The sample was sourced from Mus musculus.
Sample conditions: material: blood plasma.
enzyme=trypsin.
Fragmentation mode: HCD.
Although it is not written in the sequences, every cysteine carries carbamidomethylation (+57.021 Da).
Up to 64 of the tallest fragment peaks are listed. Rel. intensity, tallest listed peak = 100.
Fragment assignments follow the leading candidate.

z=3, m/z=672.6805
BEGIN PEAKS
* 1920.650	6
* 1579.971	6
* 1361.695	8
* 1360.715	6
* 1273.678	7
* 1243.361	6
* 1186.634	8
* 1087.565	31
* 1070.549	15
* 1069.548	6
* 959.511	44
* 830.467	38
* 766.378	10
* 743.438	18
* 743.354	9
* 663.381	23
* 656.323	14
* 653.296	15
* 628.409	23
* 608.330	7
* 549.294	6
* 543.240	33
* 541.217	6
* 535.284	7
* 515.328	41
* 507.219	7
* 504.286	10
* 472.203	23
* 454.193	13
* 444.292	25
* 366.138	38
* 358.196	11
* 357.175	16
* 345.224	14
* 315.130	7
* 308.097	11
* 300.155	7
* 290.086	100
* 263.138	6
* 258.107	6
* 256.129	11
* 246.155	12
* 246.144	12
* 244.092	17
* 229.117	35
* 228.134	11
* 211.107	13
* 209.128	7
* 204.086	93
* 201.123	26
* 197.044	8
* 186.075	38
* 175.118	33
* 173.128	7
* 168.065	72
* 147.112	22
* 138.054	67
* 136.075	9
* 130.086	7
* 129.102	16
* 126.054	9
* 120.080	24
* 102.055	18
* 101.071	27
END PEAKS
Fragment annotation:
m/z 101.071: Q immonium
m/z 102.055: a1
m/z 175.118: y1
m/z 201.123: a2
m/z 211.107: b2-H2O
m/z 228.134: internal VQ
m/z 229.117: b2
m/z 244.092: internal QD
m/z 246.155: y2
m/z 258.107: internal QE
m/z 300.155: internal DAL
m/z 315.130: internal QDA
m/z 345.224: y3
m/z 357.175: b3
m/z 444.292: y4
m/z 454.193: b4-H2O
m/z 472.203: b4
m/z 515.328: y5
m/z 535.284: y10-H2O++
m/z 543.240: b5
m/z 628.409: y6
m/z 656.323: b6
m/z 743.354: b7
m/z 743.438: y7
m/z 830.467: y8
m/z 959.511: y9
m/z 1069.548: y10-H2O
m/z 1070.549: y10-NH3
m/z 1087.565: y10
m/z 1186.634: y11
m/z 1273.678: y12
m/z 1360.715: y13
Top hit: [Formyl]-TVQDALSSVQESDIAVVAR (prob. 80%); else T[Formyl]VQDALSSVQESDIAVVAR (prob. 5%)
Protein match: Apolipoprotein C-III (Apoc3, P33622); Location: 42-60; Species: Mus musculus